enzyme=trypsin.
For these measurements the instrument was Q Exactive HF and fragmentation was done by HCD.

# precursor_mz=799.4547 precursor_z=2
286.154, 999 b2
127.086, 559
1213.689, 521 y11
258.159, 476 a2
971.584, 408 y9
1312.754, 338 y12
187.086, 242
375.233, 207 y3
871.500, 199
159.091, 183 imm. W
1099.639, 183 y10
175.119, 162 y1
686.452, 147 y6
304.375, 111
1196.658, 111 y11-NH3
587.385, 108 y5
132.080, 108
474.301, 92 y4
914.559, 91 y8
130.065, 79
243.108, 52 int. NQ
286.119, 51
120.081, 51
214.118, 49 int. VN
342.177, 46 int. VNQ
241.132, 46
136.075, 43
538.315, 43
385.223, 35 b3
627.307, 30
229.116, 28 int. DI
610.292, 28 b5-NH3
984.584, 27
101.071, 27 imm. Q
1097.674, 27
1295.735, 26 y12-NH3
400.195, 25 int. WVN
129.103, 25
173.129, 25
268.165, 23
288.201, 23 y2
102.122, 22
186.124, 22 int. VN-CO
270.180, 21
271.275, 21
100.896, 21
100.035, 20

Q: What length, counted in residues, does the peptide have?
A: It contains 14 residues.

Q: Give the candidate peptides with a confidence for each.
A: VWVNQGDIVLVSLR (99%)